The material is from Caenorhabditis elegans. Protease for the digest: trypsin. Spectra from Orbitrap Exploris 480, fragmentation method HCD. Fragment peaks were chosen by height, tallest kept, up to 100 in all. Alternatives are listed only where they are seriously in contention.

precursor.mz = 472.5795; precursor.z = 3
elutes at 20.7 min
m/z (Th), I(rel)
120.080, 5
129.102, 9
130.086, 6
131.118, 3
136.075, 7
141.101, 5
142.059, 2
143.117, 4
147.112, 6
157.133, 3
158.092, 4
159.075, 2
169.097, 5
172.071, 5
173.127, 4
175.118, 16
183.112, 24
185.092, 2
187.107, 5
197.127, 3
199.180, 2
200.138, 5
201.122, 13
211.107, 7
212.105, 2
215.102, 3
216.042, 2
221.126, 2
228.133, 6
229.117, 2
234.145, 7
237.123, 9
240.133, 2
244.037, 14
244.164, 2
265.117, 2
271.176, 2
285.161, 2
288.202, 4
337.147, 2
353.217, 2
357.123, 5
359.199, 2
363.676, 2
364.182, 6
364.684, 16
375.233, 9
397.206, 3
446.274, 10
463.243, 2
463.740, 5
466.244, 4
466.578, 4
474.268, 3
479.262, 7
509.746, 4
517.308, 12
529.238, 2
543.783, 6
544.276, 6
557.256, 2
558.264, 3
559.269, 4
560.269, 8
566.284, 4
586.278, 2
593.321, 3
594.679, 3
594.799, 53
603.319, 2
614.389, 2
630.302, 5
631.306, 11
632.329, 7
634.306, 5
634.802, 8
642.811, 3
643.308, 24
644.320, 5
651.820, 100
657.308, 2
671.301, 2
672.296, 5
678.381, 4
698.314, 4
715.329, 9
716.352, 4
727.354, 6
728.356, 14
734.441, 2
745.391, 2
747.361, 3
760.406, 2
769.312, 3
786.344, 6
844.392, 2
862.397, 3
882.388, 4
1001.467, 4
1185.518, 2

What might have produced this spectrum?
#1 INGIRDDDAASIR, probability 99%

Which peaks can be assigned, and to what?
y1-NH3 (158.092) | int AS (159.075) | int NG (172.071) | int SI-CO (173.127) | y1 (175.118) | int SI-H2O (183.112) | a2 (200.138) | int SI (201.122) | b2-NH3 (211.107) | b2 (228.133) | y2-NH3 (271.176) | y2 (288.202) | y3 (375.233) | y4 (446.274) | precursor-H2O^3 (466.578) | y9^2 (509.746) | y5 (517.308) | y10^2 (566.284) | y11-NH3^2 (586.278) | y11^2 (594.799) | y6 (632.329) | y12-H2O^2 (642.811) | y12-NH3^2 (643.308) | y12^2 (651.820) | y7 (747.361) | b8-NH3 (882.388) | y9-NH3 (1001.467)

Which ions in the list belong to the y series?
y1, y2, y3, y4, y5, y6, y7, y9, y10, y11 and y12.